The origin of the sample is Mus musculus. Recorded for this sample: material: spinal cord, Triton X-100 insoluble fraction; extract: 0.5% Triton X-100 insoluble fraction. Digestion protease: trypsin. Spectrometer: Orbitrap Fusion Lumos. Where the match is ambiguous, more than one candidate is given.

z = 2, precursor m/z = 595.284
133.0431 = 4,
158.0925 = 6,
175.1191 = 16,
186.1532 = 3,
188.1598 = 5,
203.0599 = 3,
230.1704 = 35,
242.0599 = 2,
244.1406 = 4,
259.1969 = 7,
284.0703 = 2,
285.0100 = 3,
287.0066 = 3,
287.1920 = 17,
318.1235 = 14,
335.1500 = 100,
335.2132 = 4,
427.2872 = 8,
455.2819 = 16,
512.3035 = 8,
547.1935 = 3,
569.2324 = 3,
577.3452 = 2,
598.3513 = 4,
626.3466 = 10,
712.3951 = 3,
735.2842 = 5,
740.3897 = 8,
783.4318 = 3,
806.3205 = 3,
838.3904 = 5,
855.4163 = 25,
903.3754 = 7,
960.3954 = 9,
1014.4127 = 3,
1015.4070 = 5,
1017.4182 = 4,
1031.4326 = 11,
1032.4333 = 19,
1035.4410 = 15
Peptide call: [+229.1629]-GPAGNNDC[+57.0215]R (confidence 99%)
PTMs: a TMT 6/10/11-plex tag on the N-terminus and carbamidomethylation on C8; Intensity explained: 75%; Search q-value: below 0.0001; Source protein: Serine/arginine-rich splicing factor 1 (Srsf1, Q6PDM2); Position in protein: 9-17; Taxon: Mus musculus; Observed mass: 1188.553 Da
Fragment assignments:
y2: 335.15
tag ion: 230.17
b7: 855.42
b1: 287.19
y1: 175.12
b3: 455.28
y2-NH3: 318.12
b5: 626.35
a3: 427.29
b4: 512.30
b6: 740.39
a1: 259.20
y8: 903.38
y1-NH3: 158.09
b7-NH3: 838.39
y6: 735.28
a5: 598.35
imm(C(cam)): 133.04
int(PAGNND): 569.23
y4-NH3: 547.19
a6: 712.40
y7: 806.32